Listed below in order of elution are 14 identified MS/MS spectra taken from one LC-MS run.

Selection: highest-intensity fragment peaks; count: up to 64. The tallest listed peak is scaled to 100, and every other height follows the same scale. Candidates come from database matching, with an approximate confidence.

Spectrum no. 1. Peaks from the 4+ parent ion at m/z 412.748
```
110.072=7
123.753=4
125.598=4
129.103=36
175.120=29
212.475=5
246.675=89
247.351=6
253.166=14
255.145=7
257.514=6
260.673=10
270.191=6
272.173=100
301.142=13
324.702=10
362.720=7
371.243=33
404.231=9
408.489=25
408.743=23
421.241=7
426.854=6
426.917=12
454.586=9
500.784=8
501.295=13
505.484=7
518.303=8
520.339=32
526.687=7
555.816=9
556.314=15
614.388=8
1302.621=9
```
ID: LRLHQMKQNKVPR
Match confidence: very high
Lower-ranked matches: none
Peak assignments: 110.072 Imm-H | 175.120 y1 | 253.166 b2-NH3 | 255.145 y2-NH3 | 260.673 b4^2 | 270.191 b2 | 272.173 y2 | 324.702 b5^2 | 371.243 y3 | 408.489 precursor-NH3^4 | 408.743 precursor-NH3^4+i | 500.784 y8^2 | 518.303 b8^2 | 520.339 b4 | 556.314 y9-NH3^2

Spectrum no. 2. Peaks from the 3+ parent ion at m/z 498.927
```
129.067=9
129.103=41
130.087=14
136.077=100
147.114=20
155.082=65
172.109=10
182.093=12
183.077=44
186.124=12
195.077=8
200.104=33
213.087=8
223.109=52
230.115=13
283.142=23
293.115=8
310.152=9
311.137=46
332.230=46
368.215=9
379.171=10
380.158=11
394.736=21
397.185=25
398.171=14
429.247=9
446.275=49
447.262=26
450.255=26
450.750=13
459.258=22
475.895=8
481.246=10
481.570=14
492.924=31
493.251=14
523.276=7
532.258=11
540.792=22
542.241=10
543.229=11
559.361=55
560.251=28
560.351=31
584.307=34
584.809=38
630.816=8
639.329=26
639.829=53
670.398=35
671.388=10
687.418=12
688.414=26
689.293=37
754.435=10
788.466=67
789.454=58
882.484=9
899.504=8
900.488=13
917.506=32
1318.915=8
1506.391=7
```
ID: QAQSYQ(+0.98)TQLNGKK
Match confidence: high
Lower-ranked matches: QAQSYQTQ(+0.98)LNGKK, very low
Peak assignments (first sequence): 129.103 y1-H2O | 130.087 y1-NH3 | 136.077 Imm-Y | 147.114 y1 | 172.109 a2 | 182.093 b2-H2O | 183.077 b2-NH3 | 186.124 internal GK | 200.104 b2 | 230.115 internal TQ | 293.115 internal YQ(+0.98) | 310.152 b3-H2O | 311.137 b3-NH3 | 332.230 y3 | 394.736 y7^2 | 397.185 b4-H2O | 398.171 b4-NH3 | 429.247 y4-NH3 | 446.275 y4 | 450.255 y8-H2O^2 | 459.258 y8^2 | 492.924 precursor-H2O^3 | 493.251 precursor-NH3^3 | 540.792 y9^2 | 559.361 y5 | 560.251 b5-H2O | 584.307 y10^2 | 584.809 y10^2+i | 639.329 y11-H2O^2 | 639.829 y11-NH3^2 | 670.398 y6-NH3 | 687.418 y6 | 689.293 b6-H2O | 788.466 y7 | 899.504 y8-H2O | 900.488 y8-NH3 | 917.506 y8

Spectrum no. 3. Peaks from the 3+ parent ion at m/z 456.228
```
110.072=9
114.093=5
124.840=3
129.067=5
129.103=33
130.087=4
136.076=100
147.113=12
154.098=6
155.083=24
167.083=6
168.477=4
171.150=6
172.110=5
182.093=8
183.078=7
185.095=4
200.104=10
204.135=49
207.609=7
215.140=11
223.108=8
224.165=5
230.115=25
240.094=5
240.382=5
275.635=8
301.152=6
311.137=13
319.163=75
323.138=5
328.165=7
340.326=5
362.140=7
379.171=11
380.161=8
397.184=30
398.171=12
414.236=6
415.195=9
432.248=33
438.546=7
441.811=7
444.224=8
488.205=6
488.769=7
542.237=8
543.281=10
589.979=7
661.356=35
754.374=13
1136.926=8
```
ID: QAQSYQTQLN(+0.98)GK
Match confidence: very high
Lower-ranked matches: none
Peak assignments: 129.103 y1-H2O | 130.087 y1-NH3 | 136.076 Imm-Y | 147.113 y1 | 172.110 a2 | 182.093 b2-H2O | 183.078 b2-NH3 | 200.104 b2 | 204.135 y2 | 230.115 internal QT | 301.152 y3-H2O | 311.137 b3-NH3 | 319.163 y3 | 328.165 b3 | 397.184 b4-H2O | 398.171 b4-NH3 | 414.236 y4-H2O | 415.195 b4 | 432.248 y4 | 543.281 y5-NH3 | 661.356 y6

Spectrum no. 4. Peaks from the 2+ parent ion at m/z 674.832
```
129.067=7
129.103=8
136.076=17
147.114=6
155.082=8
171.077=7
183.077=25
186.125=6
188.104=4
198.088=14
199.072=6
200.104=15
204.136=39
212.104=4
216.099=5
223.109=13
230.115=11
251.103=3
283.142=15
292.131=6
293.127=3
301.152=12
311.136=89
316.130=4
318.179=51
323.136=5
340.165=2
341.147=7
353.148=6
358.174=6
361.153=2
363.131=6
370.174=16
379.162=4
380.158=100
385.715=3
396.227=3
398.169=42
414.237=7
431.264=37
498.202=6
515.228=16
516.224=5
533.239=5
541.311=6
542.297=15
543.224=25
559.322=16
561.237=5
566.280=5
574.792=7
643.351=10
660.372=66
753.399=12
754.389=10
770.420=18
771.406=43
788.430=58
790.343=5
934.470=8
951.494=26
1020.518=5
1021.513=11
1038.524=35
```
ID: (-17.03)-QAQSYQTQLNGK
Match confidence: very high
Lower-ranked matches: none
Peak assignments: 129.103 y1-H2O | 136.076 Imm-Y | 147.114 y1 | 155.082 a2 | 183.077 b2 | 186.125 y2-H2O | 188.104 internal QS-CO | 198.088 internal QS-H2O | 200.104 internal AQ | 204.136 y2 | 212.104 internal QT-H2O | 216.099 internal QS | 223.109 internal SY-CO | 230.115 internal QT | 251.103 internal SY | 283.142 a3 | 292.131 internal YQ | 293.127 b3-H2O | 301.152 y3-NH3 | 311.136 b3 | 318.179 y3 | 340.165 internal QTQ-H2O | 358.174 internal QTQ | 361.153 internal QSY-H2O | 370.174 a4 | 379.162 internal QSY | 380.158 b4-H2O | 385.715 y7-H2O^2 | 398.169 b4 | 414.237 y4-NH3 | 431.264 y4 | 533.239 a5 | 542.297 y5-NH3 | 543.224 b5-H2O | 559.322 y5 | 561.237 b5 | 574.792 y10-H2O^2 | 660.372 y6 | 770.420 y7-H2O | 771.406 y7-NH3 | 788.430 y7 | 790.343 b7 | 934.470 y8-NH3 | 951.494 y8 | 1020.518 y9-H2O | 1038.524 y9

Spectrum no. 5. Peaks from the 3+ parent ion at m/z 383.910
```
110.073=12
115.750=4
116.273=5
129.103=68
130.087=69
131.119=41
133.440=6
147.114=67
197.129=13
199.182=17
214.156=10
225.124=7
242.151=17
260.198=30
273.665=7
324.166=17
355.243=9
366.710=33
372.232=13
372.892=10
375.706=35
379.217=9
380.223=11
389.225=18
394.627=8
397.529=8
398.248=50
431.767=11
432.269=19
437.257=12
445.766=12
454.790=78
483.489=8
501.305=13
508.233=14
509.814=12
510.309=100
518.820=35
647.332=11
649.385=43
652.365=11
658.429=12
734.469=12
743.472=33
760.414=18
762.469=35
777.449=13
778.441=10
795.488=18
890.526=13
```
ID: LQLHRELLK
Match confidence: very high
Lower-ranked matches: none
Peak assignments: 110.073 Imm-H | 129.103 y1-H2O | 130.087 y1-NH3 | 147.114 y1 | 214.156 a2 | 225.124 b2-NH3 | 242.151 b2 | 260.198 y2 | 380.223 b6-H2O^2 | 389.225 b6^2 | 398.248 y6^2 | 437.257 b7-NH3^2 | 445.766 b7^2 | 454.790 y7^2 | 509.814 y8-H2O^2 | 510.309 y8-NH3^2 | 518.820 y8^2 | 658.429 y5 | 760.414 b6-NH3 | 777.449 b6 | 795.488 y6 | 890.526 b7

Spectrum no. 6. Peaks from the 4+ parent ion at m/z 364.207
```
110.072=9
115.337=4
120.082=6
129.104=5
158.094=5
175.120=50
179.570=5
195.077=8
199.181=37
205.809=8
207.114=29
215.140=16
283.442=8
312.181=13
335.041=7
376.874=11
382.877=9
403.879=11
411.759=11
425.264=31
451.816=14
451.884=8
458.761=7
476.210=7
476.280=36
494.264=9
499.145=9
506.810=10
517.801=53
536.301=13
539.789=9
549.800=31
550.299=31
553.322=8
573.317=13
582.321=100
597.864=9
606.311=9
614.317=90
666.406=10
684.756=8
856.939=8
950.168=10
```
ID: IIEM(+15.99)ERLQLHR
Match confidence: very high
Lower-ranked matches: none
Peak assignments: 110.072 Imm-H | 158.094 y1-NH3 | 175.120 y1 | 199.181 a2 | 312.181 y2 | 411.759 y6^2 | 425.264 y3 | 476.280 y7^2 | 517.801 y8-CH4SO^2 | 536.301 y4-NH3 | 549.800 y8^2 | 550.299 y8^2+i | 553.322 y4 | 582.321 y9-CH4SO^2 | 614.317 y9^2 | 666.406 y5

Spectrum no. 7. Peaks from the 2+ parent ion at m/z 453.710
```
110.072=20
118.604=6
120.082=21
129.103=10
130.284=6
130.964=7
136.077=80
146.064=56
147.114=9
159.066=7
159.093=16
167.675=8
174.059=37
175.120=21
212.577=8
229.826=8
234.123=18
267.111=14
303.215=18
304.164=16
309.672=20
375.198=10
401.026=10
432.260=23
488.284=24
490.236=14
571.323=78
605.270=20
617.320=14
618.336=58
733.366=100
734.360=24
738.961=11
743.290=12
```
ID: (+42.01)-MDWERK
Match confidence: high
Lower-ranked matches: none
Peak assignments: 129.103 y1-H2O | 146.064 a1 | 147.114 y1 | 159.093 Imm-W | 174.059 b1 | 303.215 y2 | 309.672 y4^2 | 432.260 y3 | 618.336 y4 | 733.366 y5 | 743.290 b5-NH3

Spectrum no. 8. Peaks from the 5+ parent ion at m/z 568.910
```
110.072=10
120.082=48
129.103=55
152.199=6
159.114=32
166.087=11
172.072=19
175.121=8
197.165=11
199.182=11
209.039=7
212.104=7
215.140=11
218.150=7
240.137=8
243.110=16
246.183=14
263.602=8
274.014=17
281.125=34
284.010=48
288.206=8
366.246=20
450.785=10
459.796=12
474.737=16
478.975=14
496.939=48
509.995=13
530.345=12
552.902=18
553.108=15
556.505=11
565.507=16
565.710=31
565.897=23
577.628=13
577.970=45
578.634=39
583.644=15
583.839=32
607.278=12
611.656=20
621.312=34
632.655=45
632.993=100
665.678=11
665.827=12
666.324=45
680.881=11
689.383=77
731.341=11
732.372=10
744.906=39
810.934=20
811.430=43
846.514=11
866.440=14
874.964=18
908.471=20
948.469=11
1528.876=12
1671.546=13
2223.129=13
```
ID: KIKELFSVM(+15.99)QDQPNHEKELNKIR
Match confidence: high
Lower-ranked matches: none
Peak assignments: 110.072 Imm-H | 120.082 Imm-F | 175.121 y1 | 288.206 y2 | 450.785 y7^2 | 530.345 y4 | 565.507 precursor-NH3^5 | 565.710 precursor-NH3^5+i | 583.644 y14^3 | 583.839 y9^2 | 632.655 y15^3 | 632.993 y15^3+i | 665.678 y16^3 | 680.881 y11-NH3^2 | 689.383 y11^2 | 744.906 y12-NH3^2 | 810.934 y13^2 | 846.514 b7 | 866.440 y14-NH3^2 | 874.964 y14^2 | 948.469 y15^2

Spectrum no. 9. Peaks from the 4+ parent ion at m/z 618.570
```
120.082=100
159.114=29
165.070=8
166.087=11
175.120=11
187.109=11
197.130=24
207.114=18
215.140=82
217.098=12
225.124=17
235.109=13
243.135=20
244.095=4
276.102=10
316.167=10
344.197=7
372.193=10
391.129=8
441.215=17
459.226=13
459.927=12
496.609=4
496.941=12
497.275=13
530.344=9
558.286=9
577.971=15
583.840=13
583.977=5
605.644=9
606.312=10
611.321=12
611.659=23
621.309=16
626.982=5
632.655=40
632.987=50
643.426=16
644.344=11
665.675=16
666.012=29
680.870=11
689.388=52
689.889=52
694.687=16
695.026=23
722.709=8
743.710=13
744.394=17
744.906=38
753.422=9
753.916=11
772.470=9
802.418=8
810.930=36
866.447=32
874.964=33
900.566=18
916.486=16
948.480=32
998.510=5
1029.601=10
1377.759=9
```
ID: ELFSVM(+15.99)QDQPNHEKELNKIR
Match confidence: very high
Lower-ranked matches: none
Peak assignments: 120.082 Imm-F | 159.114 internal SV-CO | 175.120 y1 | 187.109 internal SV | 207.114 internal FS-CO | 215.140 a2 | 217.098 internal FS-H2O | 225.124 b2-H2O | 235.109 internal FS | 243.135 b2 | 244.095 internal QD | 276.102 internal M(+15.99)Q | 372.193 b3-H2O | 391.129 internal M(+15.99)QD | 459.226 b4-H2O | 459.927 y11^3 | 530.344 y4 | 583.840 y9^2 | 632.655 y15^3 | 632.987 y15^3+i | 643.426 y5 | 665.675 y16^3 | 666.012 y16^3+i | 680.870 y11-NH3^2 | 689.388 y11^2 | 689.889 y11^2+i | 694.687 y17^3 | 695.026 y17^3+i | 743.710 y18^3 | 744.906 y12-NH3^2 | 753.422 y12^2 | 772.470 y6 | 802.418 y13-NH3^2 | 810.930 y13^2 | 866.447 y14-NH3^2 | 874.964 y14^2 | 900.566 y7 | 948.480 y15^2 | 1029.601 y8 | 1377.759 y11

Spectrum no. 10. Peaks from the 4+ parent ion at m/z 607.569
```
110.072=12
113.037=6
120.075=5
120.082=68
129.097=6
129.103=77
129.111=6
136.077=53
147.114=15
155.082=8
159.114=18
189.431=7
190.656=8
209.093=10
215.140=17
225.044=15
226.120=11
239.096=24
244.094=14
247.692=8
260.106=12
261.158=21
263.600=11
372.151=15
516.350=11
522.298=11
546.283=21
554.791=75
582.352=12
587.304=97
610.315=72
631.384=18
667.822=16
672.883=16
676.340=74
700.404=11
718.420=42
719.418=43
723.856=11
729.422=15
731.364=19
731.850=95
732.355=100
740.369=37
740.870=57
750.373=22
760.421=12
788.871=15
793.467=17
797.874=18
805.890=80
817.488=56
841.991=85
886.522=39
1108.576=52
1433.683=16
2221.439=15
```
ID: IKELFSVMQDQPNHEKELNK
Match confidence: high
Lower-ranked matches: none
Peak assignments: 110.072 Imm-H | 120.082 Imm-F | 129.103 y1-H2O | 147.114 y1 | 226.120 internal QP | 244.094 internal QD | 260.106 internal MQ | 261.158 y2 | 546.283 y9-NH3^2 | 554.791 y9^2 | 587.304 b10-H2O^2 | 610.315 y10-NH3^2 | 631.384 b5 | 667.822 y11-NH3^2 | 676.340 y11^2 | 700.404 b6-H2O | 718.420 b6 | 731.364 y12-H2O^2 | 731.850 y12-NH3^2 | 732.355 y12-NH3^2+i | 740.369 y12^2 | 740.870 y12^2+i | 760.421 y6 | 805.890 y13^2 | 817.488 b7 | 1108.576 y9

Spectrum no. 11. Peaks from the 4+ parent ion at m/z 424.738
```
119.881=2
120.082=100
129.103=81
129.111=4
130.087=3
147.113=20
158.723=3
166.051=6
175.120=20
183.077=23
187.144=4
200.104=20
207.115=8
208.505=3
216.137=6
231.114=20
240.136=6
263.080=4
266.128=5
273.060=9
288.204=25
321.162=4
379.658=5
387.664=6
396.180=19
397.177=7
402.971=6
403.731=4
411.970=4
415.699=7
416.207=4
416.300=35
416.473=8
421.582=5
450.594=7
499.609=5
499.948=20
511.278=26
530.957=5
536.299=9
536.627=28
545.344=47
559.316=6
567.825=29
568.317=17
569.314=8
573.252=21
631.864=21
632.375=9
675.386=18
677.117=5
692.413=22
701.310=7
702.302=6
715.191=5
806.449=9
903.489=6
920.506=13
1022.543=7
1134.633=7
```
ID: AQFSKLTNNFEKLR
Match confidence: very high
Lower-ranked matches: none
Peak assignments: 120.082 Imm-F | 175.120 y1 | 183.077 b2-NH3 | 200.104 b2 | 216.137 internal SK | 288.204 y2 | 403.731 y6^2 | 416.300 y3 | 421.582 y10^3 | 450.594 y11^3 | 511.278 y8^2 | 545.344 y4 | 567.825 y9^2 | 631.864 y10^2 | 675.386 b6 | 692.413 y5 | 806.449 y6 | 920.506 y7 | 1134.633 y9

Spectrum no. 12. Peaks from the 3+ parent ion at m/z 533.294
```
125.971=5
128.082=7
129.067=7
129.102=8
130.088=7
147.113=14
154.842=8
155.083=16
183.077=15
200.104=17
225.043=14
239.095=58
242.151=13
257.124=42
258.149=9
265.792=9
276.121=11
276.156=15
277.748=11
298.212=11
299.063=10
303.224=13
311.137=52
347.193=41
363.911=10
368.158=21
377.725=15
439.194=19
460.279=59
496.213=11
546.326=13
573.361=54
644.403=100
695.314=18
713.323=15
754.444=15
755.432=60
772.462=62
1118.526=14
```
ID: EAQQQQLQALIAEK
Match confidence: very high
Lower-ranked matches: none
Peak assignments: 129.102 y1-H2O | 130.088 y1-NH3 | 147.113 y1 | 183.077 b2-H2O | 200.104 internal AQ | 242.151 internal QL | 257.124 internal QQ | 258.149 y2-H2O | 276.156 y2 | 298.212 internal ALI | 311.137 b3-H2O | 347.193 y3 | 377.725 y7-H2O^2 | 439.194 b4-H2O | 460.279 y4 | 573.361 y5 | 644.403 y6 | 695.314 b6-H2O | 713.323 b6 | 754.444 y7-H2O | 755.432 y7-NH3 | 772.462 y7

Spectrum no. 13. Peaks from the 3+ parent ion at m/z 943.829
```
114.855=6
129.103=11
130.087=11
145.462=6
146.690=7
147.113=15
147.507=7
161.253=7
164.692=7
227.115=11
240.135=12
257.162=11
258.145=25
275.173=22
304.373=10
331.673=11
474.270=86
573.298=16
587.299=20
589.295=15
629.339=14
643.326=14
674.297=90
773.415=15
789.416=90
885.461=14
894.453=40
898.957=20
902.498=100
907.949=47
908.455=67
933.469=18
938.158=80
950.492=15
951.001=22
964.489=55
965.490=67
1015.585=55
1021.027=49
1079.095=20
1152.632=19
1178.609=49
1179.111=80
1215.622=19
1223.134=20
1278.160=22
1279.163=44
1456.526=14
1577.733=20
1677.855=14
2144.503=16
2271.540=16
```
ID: SREWDKQEILYQTHLISLDAQQK
Match confidence: high
Lower-ranked matches: none
Peak assignments: 129.103 y1-H2O | 130.087 y1-NH3 | 147.113 y1 | 227.115 b2-NH3 | 257.162 y2-H2O | 258.145 y2-NH3 | 275.173 y2 | 474.270 y4 | 589.295 y5 | 643.326 b10^2 | 674.297 b5 | 789.416 y7 | 885.461 y8-NH3 | 898.957 b14-H2O^2 | 902.498 y8 | 907.949 b14^2 | 908.455 b14^2+i | 938.158 precursor-NH3^3 | 964.489 b15^2 | 1015.585 y9 | 1021.027 b16^2 | 1152.632 y10 | 1178.609 b19^2 | 1179.111 b19^2+i | 1278.160 b21^2 | 1677.855 b13

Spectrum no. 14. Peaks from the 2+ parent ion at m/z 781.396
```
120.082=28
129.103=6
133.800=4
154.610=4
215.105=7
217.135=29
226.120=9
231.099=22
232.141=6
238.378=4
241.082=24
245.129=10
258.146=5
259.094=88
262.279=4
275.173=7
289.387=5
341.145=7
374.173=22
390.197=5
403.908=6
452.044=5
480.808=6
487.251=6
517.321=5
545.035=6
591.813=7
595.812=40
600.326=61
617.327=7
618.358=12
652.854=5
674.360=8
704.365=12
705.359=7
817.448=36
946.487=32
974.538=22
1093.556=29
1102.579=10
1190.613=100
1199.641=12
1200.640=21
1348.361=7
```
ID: EEIPFELSNLN(+0.98)QK
Match confidence: high
Lower-ranked matches: EEIPFELSN(+0.98)LNQK, very low; EEIPFELSNLNQ(+0.98)K, very low
Peak assignments (first sequence): 120.082 Imm-F | 129.103 y1-H2O | 217.135 internal PF-CO | 231.099 a2 | 241.082 b2-H2O | 245.129 internal PF | 258.146 y2-NH3 | 259.094 b2 | 275.173 y2 | 374.173 internal PFE | 390.197 y3 | 595.812 y10^2 | 617.327 y5 | 704.365 y6 | 817.448 y7 | 946.487 y8 | 1093.556 y9 | 1190.613 y10

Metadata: The sample was sourced from Homo sapiens. Proteolytic enzyme: trypsin. How were the ions fragmented? By HCD.